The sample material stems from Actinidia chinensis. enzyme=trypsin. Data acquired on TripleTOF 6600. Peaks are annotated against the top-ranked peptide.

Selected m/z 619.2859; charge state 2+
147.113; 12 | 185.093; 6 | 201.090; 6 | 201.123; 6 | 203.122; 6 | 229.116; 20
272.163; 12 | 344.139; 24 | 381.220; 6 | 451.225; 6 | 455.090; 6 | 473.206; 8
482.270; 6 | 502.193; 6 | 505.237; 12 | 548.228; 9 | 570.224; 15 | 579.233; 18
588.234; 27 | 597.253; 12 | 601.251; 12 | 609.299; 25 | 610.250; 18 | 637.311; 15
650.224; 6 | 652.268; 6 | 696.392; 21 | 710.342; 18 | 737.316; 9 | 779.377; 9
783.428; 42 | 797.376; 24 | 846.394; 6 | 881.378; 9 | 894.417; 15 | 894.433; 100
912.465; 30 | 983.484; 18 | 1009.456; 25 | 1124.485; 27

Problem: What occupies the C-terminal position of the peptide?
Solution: That is arginine (R).

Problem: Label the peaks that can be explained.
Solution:
ion	m/z
int PS	185.093
a2	201.123
b2	229.116
b3	344.139
y3	451.225
y9(2+)	505.237
y5	609.299
y6	710.342
y7-H2O	779.377
y7	797.376
y8	894.433
y9	1009.456
y10	1124.485

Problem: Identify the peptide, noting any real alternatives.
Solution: IDDPSTGTFER [99%]